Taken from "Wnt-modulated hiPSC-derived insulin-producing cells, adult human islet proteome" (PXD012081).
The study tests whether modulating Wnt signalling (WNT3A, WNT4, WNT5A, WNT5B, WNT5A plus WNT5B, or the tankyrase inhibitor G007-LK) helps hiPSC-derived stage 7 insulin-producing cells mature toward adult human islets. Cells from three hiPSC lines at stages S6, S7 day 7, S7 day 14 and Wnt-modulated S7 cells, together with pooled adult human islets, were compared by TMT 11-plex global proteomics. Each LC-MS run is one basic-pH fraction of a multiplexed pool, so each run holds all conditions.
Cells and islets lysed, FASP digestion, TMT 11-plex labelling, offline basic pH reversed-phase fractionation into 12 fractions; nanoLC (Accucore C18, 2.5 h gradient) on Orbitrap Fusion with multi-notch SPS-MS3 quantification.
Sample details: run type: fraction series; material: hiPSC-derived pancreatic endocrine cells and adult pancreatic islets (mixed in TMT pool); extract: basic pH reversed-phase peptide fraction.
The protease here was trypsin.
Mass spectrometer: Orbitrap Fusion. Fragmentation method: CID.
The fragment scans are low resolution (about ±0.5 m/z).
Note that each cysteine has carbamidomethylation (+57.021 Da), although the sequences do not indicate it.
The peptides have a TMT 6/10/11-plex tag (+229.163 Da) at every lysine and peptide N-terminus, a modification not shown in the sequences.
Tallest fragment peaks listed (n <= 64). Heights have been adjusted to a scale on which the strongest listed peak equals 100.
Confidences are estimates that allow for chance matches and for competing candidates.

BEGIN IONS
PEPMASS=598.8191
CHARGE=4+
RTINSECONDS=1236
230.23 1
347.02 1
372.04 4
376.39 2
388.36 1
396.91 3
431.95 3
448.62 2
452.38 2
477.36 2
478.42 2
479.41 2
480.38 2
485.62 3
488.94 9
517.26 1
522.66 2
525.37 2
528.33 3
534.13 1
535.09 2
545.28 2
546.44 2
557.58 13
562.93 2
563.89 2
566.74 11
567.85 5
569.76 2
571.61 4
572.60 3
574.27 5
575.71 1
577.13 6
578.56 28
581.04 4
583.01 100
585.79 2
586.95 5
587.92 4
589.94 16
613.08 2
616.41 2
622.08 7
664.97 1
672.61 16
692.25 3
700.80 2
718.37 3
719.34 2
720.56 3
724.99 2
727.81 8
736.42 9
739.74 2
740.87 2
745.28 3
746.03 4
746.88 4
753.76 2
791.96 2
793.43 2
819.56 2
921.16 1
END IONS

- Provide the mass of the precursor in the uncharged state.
  From (m/z − 1.00728) × 4 we get 2391.247 Da.

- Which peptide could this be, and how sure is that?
  EWM(ox)TQQTEHNKEK (99%)

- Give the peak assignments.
  376.39	y1
488.94	y4^2
525.37	b6^2
545.28	b2
557.58	y5^2
566.74	b7-18^2
622.08	y6^2
672.61	y7^2
692.25	b3
736.42	y8^2
793.43	b4

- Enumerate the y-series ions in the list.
  y1, y4, y5, y6, y7 and y8.

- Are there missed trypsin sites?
  The chain stayed uncut after K11, which makes 1.

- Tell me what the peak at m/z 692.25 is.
  The signal at m/z 692.25 corresponds to b3, namely the first 3 residues (EWM), charge 1+.

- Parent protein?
  ATP-dependent RNA helicase SUPV3L1, mitochondrial (SUPV3L1, Q8IYB8), residues 754 to 766.